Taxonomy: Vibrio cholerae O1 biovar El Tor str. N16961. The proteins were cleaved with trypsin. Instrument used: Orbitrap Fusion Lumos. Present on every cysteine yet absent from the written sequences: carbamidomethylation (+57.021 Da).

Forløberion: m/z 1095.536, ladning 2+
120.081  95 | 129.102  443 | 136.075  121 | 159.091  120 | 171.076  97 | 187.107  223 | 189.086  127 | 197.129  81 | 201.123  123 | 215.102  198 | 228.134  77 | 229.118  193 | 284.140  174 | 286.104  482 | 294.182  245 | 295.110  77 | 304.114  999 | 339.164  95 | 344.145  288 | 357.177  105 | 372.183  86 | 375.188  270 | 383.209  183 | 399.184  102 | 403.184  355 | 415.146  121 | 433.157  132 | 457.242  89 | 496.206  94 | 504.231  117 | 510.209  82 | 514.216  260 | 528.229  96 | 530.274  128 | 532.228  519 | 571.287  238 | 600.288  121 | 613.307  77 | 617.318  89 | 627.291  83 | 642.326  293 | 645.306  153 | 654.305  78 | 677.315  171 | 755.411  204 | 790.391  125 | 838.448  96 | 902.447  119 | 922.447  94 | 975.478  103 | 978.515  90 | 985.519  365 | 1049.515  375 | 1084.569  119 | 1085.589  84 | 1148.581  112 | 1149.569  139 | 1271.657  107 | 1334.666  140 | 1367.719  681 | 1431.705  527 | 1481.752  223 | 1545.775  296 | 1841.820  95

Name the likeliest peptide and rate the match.
STDVEINPWVFM[Oxidation]IAGGYKF
Certainty: 99%

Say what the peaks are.
- F immonium, 120.081
- Y immonium, 136.075
- W immonium, 159.091
- b2-H2O, 171.076
- int. DV-CO, 187.107
- b2, 189.086
- int. VE-CO, 201.123
- int. DV, 215.102
- int. IN, 228.134
- int. VE, 229.118
- int. PW, 284.140
- b3-H2O, 286.104
- y2, 294.182
- int. FM[Oxidation], 295.110
- b3, 304.114
- int. EIN-H2O, 339.164
- int. DVE, 344.145
- int. EIN, 357.177
- a4, 375.188
- int. PWV, 383.209
- b4, 403.184
- y3, 457.242
- a5, 504.231
- b5-H2O, 514.216
- int. PWVF, 530.274
- b5, 532.228
- y5, 571.287
- a6, 617.318
- b6-H2O, 627.291
- y6, 642.326
- b6, 645.306
- int. PWVFM[Oxidation], 677.315
- y7, 755.411
- y8-CH4SO, 838.448
- y8, 902.447
- y9-CH4SO, 985.519
- y9, 1049.515
- y10, 1148.581
- y11, 1334.666
- y12-CH4SO, 1367.719
- y12, 1431.705
- y13-CH4SO, 1481.752
- y13, 1545.775